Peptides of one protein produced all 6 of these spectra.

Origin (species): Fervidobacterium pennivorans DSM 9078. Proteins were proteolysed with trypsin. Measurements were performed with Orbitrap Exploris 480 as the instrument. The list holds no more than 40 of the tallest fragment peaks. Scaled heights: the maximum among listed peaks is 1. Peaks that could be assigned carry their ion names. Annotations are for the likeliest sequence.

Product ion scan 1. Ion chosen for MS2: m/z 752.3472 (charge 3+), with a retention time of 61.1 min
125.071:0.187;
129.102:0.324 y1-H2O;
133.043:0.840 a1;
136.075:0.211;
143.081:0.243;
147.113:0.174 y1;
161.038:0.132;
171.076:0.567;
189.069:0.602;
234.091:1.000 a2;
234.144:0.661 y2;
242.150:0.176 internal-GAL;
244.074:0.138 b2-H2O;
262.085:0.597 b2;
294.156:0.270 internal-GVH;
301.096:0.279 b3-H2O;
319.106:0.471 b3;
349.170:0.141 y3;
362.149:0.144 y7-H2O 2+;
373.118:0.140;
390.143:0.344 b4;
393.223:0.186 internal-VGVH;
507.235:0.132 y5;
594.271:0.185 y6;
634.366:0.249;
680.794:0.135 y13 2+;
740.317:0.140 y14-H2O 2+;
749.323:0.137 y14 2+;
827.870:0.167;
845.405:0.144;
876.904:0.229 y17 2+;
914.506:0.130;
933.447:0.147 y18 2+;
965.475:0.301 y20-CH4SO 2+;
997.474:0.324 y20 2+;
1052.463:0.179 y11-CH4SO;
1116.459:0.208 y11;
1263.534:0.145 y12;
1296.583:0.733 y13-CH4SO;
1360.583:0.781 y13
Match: C(cam)TGALVGVHPFGGFNM(ox)SGTDSK
Conf.: near certain, 99%
Lower-ranked matches: none

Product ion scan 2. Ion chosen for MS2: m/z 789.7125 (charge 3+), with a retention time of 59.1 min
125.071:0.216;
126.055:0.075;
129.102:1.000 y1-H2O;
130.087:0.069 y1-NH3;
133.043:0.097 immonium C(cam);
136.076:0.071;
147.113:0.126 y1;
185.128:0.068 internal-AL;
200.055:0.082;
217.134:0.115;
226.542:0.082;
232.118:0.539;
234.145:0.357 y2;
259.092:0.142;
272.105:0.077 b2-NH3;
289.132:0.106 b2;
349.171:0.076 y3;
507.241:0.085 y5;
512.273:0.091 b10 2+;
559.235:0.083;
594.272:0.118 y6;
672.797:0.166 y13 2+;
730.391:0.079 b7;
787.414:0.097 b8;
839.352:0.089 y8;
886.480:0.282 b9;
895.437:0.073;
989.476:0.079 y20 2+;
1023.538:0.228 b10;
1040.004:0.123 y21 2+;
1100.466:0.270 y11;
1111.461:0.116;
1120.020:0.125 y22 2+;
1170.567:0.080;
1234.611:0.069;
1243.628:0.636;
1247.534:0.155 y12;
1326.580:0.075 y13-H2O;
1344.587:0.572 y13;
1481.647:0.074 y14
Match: KC(cam)TGALVGVHPFGGFNMSGTDSK
Conf.: near certain, 99%
Lower-ranked matches: none

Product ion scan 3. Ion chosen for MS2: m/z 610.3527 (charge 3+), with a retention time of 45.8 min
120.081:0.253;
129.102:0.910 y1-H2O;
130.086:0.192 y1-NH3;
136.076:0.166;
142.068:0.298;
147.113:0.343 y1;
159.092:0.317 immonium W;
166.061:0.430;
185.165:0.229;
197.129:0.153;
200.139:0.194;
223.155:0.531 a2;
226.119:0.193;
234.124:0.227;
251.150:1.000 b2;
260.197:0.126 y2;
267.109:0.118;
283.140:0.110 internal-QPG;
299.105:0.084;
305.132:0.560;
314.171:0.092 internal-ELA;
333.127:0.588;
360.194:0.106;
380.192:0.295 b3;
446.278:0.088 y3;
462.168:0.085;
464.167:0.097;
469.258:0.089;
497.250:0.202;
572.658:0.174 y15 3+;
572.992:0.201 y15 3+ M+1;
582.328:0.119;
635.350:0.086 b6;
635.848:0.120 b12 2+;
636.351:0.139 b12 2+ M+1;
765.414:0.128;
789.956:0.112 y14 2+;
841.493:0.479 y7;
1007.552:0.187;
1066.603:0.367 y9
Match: IHELAAKPQPGQIWIK
Conf.: near certain, 99%
Lower-ranked matches: none

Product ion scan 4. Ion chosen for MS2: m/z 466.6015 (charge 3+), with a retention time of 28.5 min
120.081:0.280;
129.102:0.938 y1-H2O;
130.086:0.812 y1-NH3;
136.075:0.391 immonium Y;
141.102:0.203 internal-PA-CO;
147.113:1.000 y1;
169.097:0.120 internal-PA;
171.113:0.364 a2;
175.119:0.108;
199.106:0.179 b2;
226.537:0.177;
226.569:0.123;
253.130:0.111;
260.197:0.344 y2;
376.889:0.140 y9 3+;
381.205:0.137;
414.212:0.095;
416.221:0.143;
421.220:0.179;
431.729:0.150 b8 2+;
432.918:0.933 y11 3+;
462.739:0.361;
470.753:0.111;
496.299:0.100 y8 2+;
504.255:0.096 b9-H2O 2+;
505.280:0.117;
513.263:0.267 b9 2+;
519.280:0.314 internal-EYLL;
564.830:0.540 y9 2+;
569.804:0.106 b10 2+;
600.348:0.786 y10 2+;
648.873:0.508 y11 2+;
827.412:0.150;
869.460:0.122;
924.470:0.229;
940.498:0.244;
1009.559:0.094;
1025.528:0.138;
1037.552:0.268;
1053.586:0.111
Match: TPAHVRAEYLLK
Conf.: near certain, 99%
Lower-ranked matches: none

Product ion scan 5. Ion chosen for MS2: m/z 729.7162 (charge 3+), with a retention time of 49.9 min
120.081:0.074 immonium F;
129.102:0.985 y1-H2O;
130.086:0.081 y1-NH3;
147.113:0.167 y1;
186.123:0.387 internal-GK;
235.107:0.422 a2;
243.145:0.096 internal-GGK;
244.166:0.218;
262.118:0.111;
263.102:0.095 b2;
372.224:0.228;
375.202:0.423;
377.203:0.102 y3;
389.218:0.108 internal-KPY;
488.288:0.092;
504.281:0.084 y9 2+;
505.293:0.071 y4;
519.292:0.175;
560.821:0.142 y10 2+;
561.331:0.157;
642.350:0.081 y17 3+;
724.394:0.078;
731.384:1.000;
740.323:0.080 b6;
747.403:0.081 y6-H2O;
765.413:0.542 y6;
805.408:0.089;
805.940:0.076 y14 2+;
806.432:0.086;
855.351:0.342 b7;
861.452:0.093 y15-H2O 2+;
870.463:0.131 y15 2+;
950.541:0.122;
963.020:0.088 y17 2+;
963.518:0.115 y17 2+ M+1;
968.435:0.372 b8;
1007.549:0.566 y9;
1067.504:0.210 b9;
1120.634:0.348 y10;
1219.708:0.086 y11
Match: DFGKEYDIVIGGKPYKTEK
Conf.: near certain, 99%
Lower-ranked matches: none

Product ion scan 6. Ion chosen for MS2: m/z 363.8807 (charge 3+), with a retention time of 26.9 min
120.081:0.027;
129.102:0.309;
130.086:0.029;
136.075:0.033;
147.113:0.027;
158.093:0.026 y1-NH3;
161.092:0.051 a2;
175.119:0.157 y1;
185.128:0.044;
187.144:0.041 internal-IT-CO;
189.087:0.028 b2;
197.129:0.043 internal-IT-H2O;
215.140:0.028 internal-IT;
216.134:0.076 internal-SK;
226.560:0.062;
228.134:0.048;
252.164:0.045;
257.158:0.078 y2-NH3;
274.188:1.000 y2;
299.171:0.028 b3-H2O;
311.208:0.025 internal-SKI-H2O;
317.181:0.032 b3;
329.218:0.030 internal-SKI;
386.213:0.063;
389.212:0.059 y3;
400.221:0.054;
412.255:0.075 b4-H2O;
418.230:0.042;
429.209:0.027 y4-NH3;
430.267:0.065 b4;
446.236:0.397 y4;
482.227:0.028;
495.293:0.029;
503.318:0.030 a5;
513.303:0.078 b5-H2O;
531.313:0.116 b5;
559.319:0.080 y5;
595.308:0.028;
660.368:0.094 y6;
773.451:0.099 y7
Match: TSKITIGDVR
Conf.: near certain, 99%
Lower-ranked matches: none

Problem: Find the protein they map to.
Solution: L-glutamate gamma-semialdehyde dehydrogenase (Ferpe_1995, H9UEV0).

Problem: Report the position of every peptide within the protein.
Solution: DFGKEYDIVIGGKPYKTEK (40-58), TPAHVRAEYLLK (100-111), IHELAAKPQPGQIWIK (274-289), TSKITIGDVR (352-361), KCTGALVGVHPFGGFNMSGTDSK (482-504), CTGALVGVHPFGGFNMSGTDSK (483-504).

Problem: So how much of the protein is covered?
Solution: Of the 524 residues in the protein, the peptides cover 80, or 15%.